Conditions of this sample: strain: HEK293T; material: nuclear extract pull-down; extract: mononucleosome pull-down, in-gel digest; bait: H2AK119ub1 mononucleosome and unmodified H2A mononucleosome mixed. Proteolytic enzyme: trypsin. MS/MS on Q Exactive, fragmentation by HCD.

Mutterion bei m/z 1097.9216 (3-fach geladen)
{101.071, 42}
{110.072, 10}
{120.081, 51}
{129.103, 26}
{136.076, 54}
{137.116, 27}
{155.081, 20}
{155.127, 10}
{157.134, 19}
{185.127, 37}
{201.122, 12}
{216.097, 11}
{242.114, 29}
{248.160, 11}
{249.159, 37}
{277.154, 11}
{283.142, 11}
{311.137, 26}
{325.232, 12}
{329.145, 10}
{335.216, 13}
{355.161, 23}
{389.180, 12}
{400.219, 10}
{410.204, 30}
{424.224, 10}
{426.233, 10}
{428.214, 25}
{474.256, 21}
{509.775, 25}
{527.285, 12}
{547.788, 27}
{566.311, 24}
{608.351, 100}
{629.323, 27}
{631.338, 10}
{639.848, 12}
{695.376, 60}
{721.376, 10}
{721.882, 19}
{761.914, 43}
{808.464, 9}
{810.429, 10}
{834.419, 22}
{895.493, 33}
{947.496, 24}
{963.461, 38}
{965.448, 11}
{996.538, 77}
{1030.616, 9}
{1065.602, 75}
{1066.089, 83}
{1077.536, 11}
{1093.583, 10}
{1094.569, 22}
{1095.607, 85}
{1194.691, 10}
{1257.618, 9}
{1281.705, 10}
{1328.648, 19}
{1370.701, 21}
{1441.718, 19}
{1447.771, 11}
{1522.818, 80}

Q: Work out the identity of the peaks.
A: {"155.127": "y1 +K[Label:13C(6)15N(2)]", "325.232": "y3 +AV", "608.351": "y6 +PGE", "695.376": "y7 +S", "808.464": "y8 +L", "895.493": "y9 +S", "996.538": "y10 +T", "1095.607": "y11 +V", "1194.691": "y12 +V", "1281.705": "y13 +S", "1522.818": "y16 +PGS", "761.914": "y16²⁺", "185.127": "b2 +IA", "509.775": "b9²⁺", "566.311": "b10²⁺ +L", "639.848": "b11²⁺ +F", "721.376": "b12²⁺ +Y", "137.116": "y1-H2O", "631.338": "b11-NH3²⁺", "157.134": "a2", "155.081": "PG internal", "201.122": "IS internal", "216.097": "SQ internal", "242.114": "PGS internal", "249.159": "YI-CO internal", "277.154": "YI internal", "283.142": "FY-CO internal", "311.137": "FY internal", "329.145": "PGSS internal", "335.216": "PTK[Label:13C(6)15N(2)] internal", "355.161": "PGEA internal", "424.224": "LFY internal", "426.233": "ISQP internal", "428.214": "PGSSV internal", "101.071": "Imm-Q", "120.081": "Imm-F", "136.076": "Imm-Y"}

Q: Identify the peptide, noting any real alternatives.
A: {"IAPTK[Label:13C(6)15N(2)]NEQQLFYISQPGSSVVTSLSPGEAVK[Label:13C(6)15N(2)]": "99%"}

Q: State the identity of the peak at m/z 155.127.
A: The signal at m/z 155.127 corresponds to y1, namely the last residue (K), charge 1+.